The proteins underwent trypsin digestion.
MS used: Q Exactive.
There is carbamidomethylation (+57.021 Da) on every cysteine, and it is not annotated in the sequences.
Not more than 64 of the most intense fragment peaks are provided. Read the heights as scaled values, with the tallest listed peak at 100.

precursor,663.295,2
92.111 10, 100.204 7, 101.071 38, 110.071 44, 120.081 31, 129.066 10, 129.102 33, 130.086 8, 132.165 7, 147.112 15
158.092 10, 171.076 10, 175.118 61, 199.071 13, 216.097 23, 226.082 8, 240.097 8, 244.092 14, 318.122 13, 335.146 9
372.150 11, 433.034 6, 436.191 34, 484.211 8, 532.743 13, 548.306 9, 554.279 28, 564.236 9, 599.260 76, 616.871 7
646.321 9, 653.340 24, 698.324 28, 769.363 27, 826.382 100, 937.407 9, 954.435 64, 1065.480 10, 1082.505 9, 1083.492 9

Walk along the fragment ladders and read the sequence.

Neutral precursor mass: 1324.575 Da, from m/z 663.295 at charge 2+.

y series (read from the C-terminus; start 19.018, water plus a proton):
y1 175.118: +156.100 = R
y2 335.146: +160.028 = C(+57.02)
y3 436.191: +101.045 = T
y4 599.260: +163.069 = Y
y5 698.324: +99.064 = V
y6 769.363: +71.039 = A
y7 826.382: +57.019 = G
y8 954.435: +128.053 = Q
y9 1082.505: +128.070 = Q
The gap from the last y ion to the whole peptide (MH+) is 243.08, which corresponds to a gap that may be D + Q, or E + N (this step gives no order)

Reading the b ions from the N-terminus, with a proton (1.007) as the start:
b2 244.092: +243.085 = a gap that may be D + Q, or E + N, or G + W (this step gives no order)
b3 372.150: +128.058 = Q

That gives (243.085 Da)QQGAVYTCR; these steps do not settle the rest.

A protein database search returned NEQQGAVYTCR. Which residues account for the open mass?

NE weighs 243.086, for the gap of 243.085.
Its calculated mass is 1324.583 Da, and the precursor gives 1324.575.

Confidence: 90%
Annotation: y1 +R (175.118), y2 +C (335.146), y3 +T (436.191), y4 +Y (599.260), y5 +V (698.324), y6 +A (769.363), y7 +G (826.382), y8 +Q (954.435), y9 +Q (1082.505), b2 +NE (244.092), b3 +Q (372.150), y1-NH3 (158.092), y2-NH3 (318.122), y8-NH3 (937.407), y9-NH3 (1065.480), y9-H2O++ (532.743), b2-H2O (226.082), a2 (216.097), int. GA (129.066), Imm-Q (101.071)